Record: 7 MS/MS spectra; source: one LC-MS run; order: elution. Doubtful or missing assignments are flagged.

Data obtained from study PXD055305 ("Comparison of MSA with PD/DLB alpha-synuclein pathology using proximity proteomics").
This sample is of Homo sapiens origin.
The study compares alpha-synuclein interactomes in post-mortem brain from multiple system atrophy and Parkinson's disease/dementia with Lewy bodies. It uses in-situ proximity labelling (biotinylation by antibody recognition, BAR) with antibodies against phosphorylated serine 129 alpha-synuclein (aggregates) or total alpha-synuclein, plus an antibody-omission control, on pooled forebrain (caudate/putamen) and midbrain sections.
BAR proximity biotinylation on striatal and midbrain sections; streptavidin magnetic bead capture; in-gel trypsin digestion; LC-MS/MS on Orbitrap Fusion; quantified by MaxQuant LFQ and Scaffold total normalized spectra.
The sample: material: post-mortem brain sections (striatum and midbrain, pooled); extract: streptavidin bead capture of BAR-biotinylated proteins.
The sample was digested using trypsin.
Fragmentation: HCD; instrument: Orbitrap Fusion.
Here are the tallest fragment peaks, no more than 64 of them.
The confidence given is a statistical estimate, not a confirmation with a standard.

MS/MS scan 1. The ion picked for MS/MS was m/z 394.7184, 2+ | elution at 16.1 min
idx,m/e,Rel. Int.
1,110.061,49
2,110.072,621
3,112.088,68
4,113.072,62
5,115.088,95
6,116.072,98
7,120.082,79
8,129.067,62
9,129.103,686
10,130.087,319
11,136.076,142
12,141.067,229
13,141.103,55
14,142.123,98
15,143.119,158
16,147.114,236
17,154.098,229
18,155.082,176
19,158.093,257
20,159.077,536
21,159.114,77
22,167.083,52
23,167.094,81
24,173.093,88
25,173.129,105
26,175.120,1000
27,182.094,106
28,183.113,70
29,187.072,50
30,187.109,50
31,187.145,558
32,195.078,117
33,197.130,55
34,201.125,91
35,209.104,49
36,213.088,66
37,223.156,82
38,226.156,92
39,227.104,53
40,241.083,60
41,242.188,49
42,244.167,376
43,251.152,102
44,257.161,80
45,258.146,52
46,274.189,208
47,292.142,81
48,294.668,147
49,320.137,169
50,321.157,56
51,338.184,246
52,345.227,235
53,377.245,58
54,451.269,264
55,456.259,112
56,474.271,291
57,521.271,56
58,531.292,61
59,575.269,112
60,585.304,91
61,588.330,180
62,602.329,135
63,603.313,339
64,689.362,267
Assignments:
- 175.120: y1
- 274.189: y2
- 531.292: y4
- 602.329: y5
- 689.362: y6
- 187.109: b2
- 258.146: b3
- 158.093: y1-NH3
- 257.161: y2-NH3
- 585.304: y5-NH3
- 159.114: a2
- 112.088: immonium R-NH3
Best match: VSAQEVR (moderate, 75%) / anything else (very weak, 25%)

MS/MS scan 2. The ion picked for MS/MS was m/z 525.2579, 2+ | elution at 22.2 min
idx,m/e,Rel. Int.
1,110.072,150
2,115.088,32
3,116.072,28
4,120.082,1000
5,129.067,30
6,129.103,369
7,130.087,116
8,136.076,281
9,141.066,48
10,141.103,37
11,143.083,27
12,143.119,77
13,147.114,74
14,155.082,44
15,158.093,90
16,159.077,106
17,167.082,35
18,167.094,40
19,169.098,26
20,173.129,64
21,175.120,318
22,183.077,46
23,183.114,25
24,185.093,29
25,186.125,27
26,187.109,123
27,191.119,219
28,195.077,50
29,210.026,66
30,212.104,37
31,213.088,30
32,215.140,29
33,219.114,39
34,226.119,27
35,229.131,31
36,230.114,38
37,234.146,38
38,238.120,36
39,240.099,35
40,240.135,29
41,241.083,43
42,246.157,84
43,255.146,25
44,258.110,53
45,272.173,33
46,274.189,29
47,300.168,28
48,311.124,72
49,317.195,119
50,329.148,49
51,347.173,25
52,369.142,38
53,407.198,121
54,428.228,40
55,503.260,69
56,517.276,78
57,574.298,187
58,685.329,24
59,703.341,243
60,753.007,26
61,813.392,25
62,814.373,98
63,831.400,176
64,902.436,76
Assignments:
- 175.120: y1
- 246.157: y2
- 317.195: y3
- 503.260: y4
- 574.298: y5
- 703.341: y6
- 831.400: y7
- 902.436: y8
- 219.114: b2
- 347.173: b3
- 158.093: y1-NH3
- 229.131: y2-NH3
- 300.168: y3-NH3
- 685.329: y6-H2O
- 813.392: y7-H2O
- 814.373: y7-NH3
- 407.198: y7-H2O(2+)
- 191.119: a2
- 115.088: int. AA-CO
- 143.083: int. AA
- 230.114: int. QE-CO
- 240.099: int. QE-H2O
- 258.110: int. QE
- 329.148: int. AQE
- 120.082: immonium F
Best match: FAQEAE(+57.02)AAR (moderate, 70%) / anything else (very weak, 30%)

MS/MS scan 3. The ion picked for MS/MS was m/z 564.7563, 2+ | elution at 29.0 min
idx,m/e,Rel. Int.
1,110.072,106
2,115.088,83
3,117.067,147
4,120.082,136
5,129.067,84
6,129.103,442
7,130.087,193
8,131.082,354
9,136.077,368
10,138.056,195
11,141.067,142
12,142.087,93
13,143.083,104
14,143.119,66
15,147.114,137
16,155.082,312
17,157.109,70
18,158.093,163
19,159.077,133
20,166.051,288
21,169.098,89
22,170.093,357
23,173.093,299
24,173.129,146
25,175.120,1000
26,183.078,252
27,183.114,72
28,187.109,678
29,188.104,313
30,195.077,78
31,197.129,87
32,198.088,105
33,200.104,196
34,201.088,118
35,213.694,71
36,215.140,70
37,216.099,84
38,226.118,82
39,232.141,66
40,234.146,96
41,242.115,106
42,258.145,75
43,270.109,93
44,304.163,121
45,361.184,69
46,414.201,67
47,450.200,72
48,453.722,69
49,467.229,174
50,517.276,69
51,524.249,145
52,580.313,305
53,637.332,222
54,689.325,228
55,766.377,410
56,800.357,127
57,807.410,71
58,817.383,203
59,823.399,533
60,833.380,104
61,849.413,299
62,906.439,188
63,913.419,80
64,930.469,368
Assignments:
- 175.120: y1
- 304.163: y2
- 467.229: y3
- 580.313: y4
- 766.377: y5
- 823.399: y6
- 159.077: b2
- 157.109: y1-H2O
- 158.093: y1-NH3
- 450.200: y3-NH3
- 906.439: y7-CH4SO
- 141.067: b2-H2O
- 242.115: b3-CH4SO
- 131.082: a2
- 136.077: immonium Y
Best match: SAM(+15.99)GE(+57.02)LYER (weak, 40%) / (+57.02)-SAM(+15.99)GELYER (very weak, 30%) / SAM(+15.99)GELYE(+57.02)R (very weak, 5%) / anything else (very weak, 25%)
Positional isomers that this scan does not fully resolve.

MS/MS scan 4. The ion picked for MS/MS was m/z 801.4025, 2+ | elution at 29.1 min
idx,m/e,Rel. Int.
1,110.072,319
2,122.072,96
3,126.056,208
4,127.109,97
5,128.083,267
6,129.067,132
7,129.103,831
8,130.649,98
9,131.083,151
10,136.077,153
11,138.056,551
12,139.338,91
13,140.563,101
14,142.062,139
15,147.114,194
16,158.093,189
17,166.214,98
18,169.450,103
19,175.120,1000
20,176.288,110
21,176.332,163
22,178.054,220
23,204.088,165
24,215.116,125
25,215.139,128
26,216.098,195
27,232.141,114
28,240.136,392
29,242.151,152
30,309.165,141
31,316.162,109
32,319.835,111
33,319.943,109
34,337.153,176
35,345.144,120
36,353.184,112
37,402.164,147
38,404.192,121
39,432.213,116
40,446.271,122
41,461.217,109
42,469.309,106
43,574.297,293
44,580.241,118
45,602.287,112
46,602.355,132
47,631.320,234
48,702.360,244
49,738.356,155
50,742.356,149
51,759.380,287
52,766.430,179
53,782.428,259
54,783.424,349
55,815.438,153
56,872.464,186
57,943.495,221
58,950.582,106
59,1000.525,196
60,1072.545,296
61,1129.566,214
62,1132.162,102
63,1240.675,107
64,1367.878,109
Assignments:
- 175.120: y1
- 461.217: y3
- 574.297: y4
- 631.320: y5
- 759.380: y6
- 872.464: y7
- 1000.525: y8
- 1129.566: y9
- 216.098: b2
- 345.144: b3
- 602.287: b5
- 158.093: y1-NH3
- 742.356: y6-NH3
Best match: TNEKEQLQGLND(+57.02)R (moderate, 70%) / anything else (very weak, 30%)

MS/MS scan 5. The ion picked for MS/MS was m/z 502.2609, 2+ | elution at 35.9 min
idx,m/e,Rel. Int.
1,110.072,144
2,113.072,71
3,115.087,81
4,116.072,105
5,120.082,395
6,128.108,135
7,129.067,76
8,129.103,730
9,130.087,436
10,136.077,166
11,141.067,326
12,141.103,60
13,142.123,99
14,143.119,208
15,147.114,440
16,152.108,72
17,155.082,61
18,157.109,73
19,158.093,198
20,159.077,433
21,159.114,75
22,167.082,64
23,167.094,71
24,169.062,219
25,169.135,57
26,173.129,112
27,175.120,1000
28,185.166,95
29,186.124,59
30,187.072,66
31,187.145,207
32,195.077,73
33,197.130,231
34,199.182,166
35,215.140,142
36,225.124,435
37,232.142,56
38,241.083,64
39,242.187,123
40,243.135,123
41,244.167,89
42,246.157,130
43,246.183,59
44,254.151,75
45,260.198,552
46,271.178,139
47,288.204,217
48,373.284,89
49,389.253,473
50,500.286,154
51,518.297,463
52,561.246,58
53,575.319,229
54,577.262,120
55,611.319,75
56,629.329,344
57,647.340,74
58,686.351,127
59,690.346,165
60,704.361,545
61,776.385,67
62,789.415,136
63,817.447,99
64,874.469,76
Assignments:
- 175.120: y1
- 288.204: y2
- 389.253: y3
- 518.297: y4
- 704.361: y5
- 817.447: y6
- 874.469: y7
- 187.072: b2
- 157.109: y1-H2O
- 158.093: y1-NH3
- 271.178: y2-NH3
- 500.286: y4-H2O
- 686.351: y5-H2O
- 169.062: b2-H2O
- 159.077: a2
Best match: EGLE(+57.02)ETLR (moderate, 70%) / anything else (very weak, 30%)

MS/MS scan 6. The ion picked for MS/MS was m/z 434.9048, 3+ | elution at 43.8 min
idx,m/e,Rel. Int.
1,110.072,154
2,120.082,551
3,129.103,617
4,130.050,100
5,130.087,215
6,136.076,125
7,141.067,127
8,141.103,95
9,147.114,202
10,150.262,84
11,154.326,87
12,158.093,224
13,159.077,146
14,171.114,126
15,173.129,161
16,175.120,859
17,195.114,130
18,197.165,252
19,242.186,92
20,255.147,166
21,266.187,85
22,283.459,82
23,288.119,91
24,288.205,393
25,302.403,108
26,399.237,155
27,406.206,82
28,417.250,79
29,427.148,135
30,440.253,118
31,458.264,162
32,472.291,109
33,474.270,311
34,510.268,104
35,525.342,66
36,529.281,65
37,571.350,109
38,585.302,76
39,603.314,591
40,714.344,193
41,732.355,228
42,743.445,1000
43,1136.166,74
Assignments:
- 175.120: y1
- 288.205: y2
- 417.250: y3
- 603.314: y4
- 732.355: y5
- 242.186: b2
- 458.264: b4
- 571.350: b5
- 158.093: y1-NH3
- 399.237: y3-H2O
- 585.302: y4-H2O
- 714.344: y5-H2O
- 440.253: b4-H2O
Best match: KIESLEE(+57.02)EIR (weak, 55%) / KIESLEEE(+57.02)IR (very weak, 20%) / anything else (very weak, 25%)
Positional isomers that this scan does not fully resolve.

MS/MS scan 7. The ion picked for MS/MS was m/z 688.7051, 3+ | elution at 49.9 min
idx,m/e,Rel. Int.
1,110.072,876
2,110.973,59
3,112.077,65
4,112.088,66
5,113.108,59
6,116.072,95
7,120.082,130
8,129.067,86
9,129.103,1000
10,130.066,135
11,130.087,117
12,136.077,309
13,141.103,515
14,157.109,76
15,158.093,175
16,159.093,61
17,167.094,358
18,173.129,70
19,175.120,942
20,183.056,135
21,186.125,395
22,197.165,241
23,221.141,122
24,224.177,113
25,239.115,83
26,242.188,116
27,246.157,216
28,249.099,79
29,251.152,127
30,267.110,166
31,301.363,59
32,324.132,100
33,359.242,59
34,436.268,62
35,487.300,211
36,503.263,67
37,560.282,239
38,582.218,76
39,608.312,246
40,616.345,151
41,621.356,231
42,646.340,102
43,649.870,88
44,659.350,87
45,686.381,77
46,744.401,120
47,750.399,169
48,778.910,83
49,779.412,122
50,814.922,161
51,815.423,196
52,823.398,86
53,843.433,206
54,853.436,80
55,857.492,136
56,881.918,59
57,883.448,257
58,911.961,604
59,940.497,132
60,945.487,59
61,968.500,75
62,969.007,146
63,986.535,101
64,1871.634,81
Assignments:
- 175.120: y1
- 246.157: y2
- 359.242: y3
- 487.300: y4
- 616.345: y5
- 744.401: y6
- 857.492: y7
- 986.535: y8
- 621.356: y10(2+)
- 750.399: y12(2+)
- 814.922: y13(2+)
- 911.961: y14(2+)
- 608.312: y14(3+)
- 968.500: y15(2+)
- 242.188: b2
- 436.268: b3
- 823.398: b6
- 853.436: b13(2+)
- 945.487: b15(2+)
- 157.109: y1-H2O
- 158.093: y1-NH3
- 224.177: b2-H2O
- 324.132: int. H(+57.02)E
- 582.218: int. H(+57.02)EEE
- 110.072: immonium H
- 112.088: immonium R-NH3
- 815.423: y13(2+) iso1
- 969.007: y15(2+) iso1
Best match: KIH(+57.02)EEEVRELQEQLAR (moderate, 65%) / anything else (very weak, 35%)